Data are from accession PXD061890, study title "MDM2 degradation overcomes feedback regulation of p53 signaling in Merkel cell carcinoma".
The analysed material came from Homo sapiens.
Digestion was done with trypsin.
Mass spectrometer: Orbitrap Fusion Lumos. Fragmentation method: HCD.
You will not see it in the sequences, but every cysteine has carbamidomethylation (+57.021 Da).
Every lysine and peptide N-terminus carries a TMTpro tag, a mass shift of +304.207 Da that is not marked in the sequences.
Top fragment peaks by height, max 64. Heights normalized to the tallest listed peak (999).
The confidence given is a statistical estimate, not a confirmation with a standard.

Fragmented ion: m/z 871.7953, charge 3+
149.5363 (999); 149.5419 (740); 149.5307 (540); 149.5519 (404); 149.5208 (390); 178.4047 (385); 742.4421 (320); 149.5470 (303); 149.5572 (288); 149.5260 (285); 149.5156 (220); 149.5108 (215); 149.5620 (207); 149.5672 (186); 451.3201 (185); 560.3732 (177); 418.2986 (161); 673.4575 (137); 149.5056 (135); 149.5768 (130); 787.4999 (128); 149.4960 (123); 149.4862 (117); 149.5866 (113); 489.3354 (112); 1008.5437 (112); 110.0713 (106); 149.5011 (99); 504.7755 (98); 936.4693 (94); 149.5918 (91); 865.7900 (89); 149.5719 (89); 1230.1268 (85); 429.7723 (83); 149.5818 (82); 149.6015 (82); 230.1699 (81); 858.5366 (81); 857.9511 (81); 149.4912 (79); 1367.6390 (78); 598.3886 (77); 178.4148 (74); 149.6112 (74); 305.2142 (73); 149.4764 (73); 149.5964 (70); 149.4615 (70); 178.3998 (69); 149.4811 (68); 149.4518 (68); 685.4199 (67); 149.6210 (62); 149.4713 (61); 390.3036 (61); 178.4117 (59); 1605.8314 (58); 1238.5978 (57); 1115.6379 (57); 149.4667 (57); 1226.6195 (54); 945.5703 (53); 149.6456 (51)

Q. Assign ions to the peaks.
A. 110.0713: Imm-H; 305.2142: tag ion; 390.3036: a1; 418.2986: b1; 451.3201: y1; 489.3354: b2; 504.7755: y6++; 560.3732: b3; 598.3886: y2; 673.4575: b4; 685.4199: y3; 742.4421: y4; 787.4999: b5; 858.5366: b6; 865.7900: precursor-H2O+++; 936.4693: b15++; 945.5703: b7; 1008.5437: y6; 1115.6379: b9-H2O; 1238.5978: y8; 1367.6390: y9; 1605.8314: b13

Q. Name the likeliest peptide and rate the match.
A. IAALNASSTIEDDHEGSFK
ID confidence: confident, 99%

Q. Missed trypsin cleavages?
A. No site was missed.

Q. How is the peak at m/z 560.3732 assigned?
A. The peak at m/z 560.3732 is assigned to b3, which represents the first 3 residues (IAA), charge 1+.

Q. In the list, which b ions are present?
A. b1, b2, b3, b4, b5, b6, b7, b13 and b15.